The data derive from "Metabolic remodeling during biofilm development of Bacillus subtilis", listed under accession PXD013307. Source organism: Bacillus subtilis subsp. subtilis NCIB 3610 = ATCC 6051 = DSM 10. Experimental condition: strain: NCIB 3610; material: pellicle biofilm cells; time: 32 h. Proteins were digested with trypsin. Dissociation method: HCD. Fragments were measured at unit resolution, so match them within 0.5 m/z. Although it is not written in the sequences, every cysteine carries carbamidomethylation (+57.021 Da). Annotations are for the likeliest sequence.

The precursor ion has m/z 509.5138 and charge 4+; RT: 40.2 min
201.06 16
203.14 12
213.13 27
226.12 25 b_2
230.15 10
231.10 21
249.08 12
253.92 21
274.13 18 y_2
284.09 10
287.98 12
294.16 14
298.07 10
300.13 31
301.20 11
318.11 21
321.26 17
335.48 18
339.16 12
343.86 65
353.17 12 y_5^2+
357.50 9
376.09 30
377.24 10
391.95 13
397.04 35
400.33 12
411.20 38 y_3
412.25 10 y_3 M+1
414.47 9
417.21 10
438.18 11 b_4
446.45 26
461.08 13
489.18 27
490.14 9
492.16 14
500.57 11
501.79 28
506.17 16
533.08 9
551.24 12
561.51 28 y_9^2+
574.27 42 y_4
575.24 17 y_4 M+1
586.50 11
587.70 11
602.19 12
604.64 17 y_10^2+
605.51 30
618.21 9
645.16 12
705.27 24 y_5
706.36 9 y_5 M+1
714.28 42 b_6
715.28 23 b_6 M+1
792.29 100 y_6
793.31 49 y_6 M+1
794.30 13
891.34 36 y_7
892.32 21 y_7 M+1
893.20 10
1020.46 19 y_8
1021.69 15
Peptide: PKPDYLISTEVSMYHVR (99%)
Mods: none
Molecular formula: C92H143N23O27S
Monoisotopic mass: 2034.0244 Da
Precursor mass error: +0.8 ppm
Intensity explained: 42%
Protein: Heme-degrading monooxygenase HmoA (hmoA, O31534)
Protein's organism: Bacillus subtilis
Precursor neutral mass: 2034.026 Da